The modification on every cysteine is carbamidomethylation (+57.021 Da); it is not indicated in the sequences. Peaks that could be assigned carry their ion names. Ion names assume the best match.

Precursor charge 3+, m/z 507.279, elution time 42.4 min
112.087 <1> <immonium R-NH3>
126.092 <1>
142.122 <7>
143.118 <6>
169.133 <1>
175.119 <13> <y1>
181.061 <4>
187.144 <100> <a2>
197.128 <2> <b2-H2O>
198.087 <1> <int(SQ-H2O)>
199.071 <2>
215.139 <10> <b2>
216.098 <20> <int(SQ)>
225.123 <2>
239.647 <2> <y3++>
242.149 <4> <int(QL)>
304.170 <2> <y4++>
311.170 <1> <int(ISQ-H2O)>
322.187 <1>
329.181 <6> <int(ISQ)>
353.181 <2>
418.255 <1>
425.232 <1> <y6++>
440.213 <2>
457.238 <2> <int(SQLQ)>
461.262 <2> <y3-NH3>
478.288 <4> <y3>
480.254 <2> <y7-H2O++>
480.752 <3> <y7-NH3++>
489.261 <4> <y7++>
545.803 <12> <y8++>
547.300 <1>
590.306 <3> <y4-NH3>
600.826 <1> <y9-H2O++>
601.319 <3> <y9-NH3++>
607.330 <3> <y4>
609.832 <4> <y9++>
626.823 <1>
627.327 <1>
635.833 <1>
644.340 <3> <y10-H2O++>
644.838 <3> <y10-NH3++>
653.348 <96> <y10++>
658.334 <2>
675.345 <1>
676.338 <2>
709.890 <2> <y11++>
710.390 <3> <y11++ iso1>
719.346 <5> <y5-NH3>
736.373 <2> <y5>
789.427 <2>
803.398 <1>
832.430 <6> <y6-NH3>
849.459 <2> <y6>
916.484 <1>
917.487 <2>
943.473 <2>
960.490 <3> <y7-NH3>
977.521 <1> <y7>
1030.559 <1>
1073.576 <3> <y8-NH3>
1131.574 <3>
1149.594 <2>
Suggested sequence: TISQLQIEEFRR - high, 99%
Modifications: none | Molecular formula: C66H110N20O21 | Backbone bonds with an ion: 10 of 11 | Source protein: Carbonic anhydrase-related protein (CA8, P35219) | Residues: 241-252 | Taxon: Homo sapiens | Measured neutral mass: 1518.815 Da | Order taken from the database: F10-R11

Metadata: The sample was prepared from Homo sapiens. Frag. method: HCD.